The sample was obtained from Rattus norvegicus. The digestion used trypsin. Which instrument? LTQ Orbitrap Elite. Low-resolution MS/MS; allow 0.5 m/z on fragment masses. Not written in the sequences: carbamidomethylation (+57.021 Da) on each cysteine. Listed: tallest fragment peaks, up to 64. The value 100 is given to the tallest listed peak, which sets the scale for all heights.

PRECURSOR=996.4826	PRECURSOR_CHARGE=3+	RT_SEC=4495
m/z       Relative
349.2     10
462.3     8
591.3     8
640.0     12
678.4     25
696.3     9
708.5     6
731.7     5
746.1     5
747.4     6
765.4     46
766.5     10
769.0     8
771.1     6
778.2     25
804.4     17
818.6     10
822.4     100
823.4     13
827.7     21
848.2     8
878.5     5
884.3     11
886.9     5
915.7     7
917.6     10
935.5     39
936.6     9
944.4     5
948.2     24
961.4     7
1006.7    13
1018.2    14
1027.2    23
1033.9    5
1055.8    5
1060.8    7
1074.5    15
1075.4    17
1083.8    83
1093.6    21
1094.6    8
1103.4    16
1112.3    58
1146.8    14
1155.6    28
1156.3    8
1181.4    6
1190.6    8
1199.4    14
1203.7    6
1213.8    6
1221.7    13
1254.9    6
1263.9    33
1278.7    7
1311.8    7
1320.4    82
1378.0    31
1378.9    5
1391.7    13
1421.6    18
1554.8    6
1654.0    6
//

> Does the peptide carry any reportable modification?
Yes. On the peptide: oxidation on M1.

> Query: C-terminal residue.
K, that is, lysine.

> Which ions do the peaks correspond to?
y3+ +DSK (349.2), y4+ +I (462.3), y5+ +E (591.3), y6+ +S (678.4), y7+ +S (765.4), y8+ +G (822.4), y9+ +L (935.5), y10+ +A (1006.7), y11+ +S (1093.6), y12+ +Q (1221.7), y20++ (1055.8), b7+ (878.5), b11+ (1278.7), b11++ (640.0), b12+ +L (1391.7), b12++ (696.3), b13+ +Y (1554.8), b13++ (778.2), b14+ +V (1654.0), b14++ (827.7), b15++ +I (884.3), b16++ +Q (948.2), b18++ +SA (1027.2), b19++ +L (1083.8), b21++ +GS (1155.6), b22++ +S (1199.4), b23++ +E (1263.9), b24++ +I (1320.4), b25++ +D (1378.0), b26++ +S (1421.6), y8-H2O+ (804.4), y9-H2O+ (917.6), y12-H2O+ (1203.7), b8-H2O+ (961.4), b13-H2O++ (769.0), b14-H2O++ (818.6), b18-H2O++ (1018.2), b19-H2O++ (1074.5), b21-H2O++ (1146.8), y21-H2O++ or b20-H2O++ (1103.4), y21++ or b20++ (1112.3), y7+ isotope (766.5), y8+ isotope (823.4), y9+ isotope (936.6)

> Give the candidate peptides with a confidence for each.
M[Oxidation]RECDGLTDALLYVIQSALGSSEIDSK, probability 0.99

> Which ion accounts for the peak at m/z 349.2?
m/z 349.2 is due to y3+, that is, the last 3 residues (DSK), charge 1+.

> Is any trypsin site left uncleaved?
missed=1; after R2.

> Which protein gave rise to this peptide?
Catenin delta-2 (Ctnnd2, O35116), residues 171 to 197 (shared; other genes: 1).